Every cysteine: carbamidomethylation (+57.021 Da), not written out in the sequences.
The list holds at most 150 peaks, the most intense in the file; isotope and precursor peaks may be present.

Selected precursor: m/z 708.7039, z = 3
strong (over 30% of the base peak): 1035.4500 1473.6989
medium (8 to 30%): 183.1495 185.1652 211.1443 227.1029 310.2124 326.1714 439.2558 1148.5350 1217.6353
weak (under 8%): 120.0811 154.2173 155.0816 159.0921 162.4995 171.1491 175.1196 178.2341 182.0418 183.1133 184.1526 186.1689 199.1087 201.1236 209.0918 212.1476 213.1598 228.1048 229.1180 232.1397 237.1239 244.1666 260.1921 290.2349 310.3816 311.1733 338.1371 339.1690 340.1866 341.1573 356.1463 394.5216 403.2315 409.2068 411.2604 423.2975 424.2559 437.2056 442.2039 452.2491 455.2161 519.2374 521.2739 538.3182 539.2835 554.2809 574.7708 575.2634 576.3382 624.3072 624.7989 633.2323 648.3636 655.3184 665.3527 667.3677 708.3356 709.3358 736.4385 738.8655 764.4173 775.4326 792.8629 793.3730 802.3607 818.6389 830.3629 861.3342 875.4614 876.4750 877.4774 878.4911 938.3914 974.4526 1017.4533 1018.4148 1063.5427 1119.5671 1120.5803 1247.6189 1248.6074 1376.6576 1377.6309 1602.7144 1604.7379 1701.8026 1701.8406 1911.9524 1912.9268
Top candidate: IVPIVEPEVLPD[-18.0106]GEHDLDR
Confidence: low
Next best: IVPIVEPEVLPDGE[-18.0106]HDLDR (very low)
Marked peaks under the best match:
  175.1196 y1
  403.2315 y3
  655.3184 y5
  938.3914 y8
  1035.4500 y9
  1148.5350 y10
  574.7708 y10^2
  1247.6189 y11
  624.3072 y11^2
  1376.6576 y12
  1473.6989 y13
  1701.8026 y15
  1911.9524 y17
  213.1598 b2
  310.2124 b3
  423.2975 b4
  1017.4533 y9-H2O
  1018.4148 y9-NH3
  792.8629 y14-H2O^2
  185.1652 a2
  183.1495 internal PI-CO
  199.1087 internal EP-CO
  201.1236 internal VE-CO
  209.0918 internal EP-H2O
  211.1443 internal PI
  227.1029 internal EP
  229.1180 internal VE
  326.1714 internal VEP
  338.1371 internal EPE-H2O
  356.1463 internal EPE
  439.2558 internal PIVE
  455.2161 internal VEPE
  665.3527 internal PIVEPE
  184.1526 internal PI-CO iso1
  186.1689 a2 iso1
  212.1476 internal PI iso1
  228.1048 internal EP iso1

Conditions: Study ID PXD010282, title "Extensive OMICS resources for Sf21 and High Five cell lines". Species listed for the study: Spodoptera frugiperda and Trichoplusia ni. Sample conditions: strain: High Five; material: cells; extract: tryptic peptides, high pH reversed-phase prefractionated; method: MaxQuant Andromeda peak list, HCD FTMS. The proteins underwent trypsin digestion. Multiply charged fragments may be listed at their singly charged m/z, since the data were charge-deconvoluted.